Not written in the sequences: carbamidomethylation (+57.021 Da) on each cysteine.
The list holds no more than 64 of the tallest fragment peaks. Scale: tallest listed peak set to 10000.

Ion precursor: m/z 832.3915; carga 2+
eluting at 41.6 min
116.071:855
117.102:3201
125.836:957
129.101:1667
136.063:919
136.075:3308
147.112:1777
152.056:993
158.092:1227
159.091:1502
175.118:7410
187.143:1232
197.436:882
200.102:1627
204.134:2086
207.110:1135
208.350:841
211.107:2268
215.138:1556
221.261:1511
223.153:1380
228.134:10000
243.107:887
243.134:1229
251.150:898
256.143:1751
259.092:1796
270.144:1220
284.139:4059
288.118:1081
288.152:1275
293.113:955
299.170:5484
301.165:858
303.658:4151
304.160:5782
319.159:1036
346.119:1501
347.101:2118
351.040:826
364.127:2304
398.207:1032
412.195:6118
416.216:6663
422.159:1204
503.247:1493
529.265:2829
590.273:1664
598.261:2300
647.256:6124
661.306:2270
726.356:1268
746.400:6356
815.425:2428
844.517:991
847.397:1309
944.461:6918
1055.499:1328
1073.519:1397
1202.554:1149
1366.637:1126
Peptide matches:
- VQAYEEPSVASSPN(+0.98)GK, firm
Calculated monoisotopic mass: 1662.7737 Da
Mass error: -3.2 ppm
Backbone bonds with an ion: 12 of 15
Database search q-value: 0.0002
Ions assigned:
- y1-H2O, 129.101
- imm(Y), 136.075
- y1, 147.112
- y2, 204.134
- b2-NH3, 211.107
- b2, 228.134
- b3, 299.170
- y3, 319.159
- y4, 416.216
- y5, 503.247
- y6, 590.273
- y7, 661.306
- y10, 944.461
- y11-H2O, 1055.499
- y11, 1073.519
- y12, 1202.554

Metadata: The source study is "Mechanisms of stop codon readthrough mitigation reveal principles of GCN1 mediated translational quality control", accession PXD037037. Organisms in this study: Caenorhabditis elegans and Homo sapiens. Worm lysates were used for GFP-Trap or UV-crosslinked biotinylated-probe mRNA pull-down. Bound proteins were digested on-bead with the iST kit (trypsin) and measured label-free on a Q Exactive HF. The peptides result from digestion with trypsin. Instrument = Q Exactive HF; fragmentation = HCD.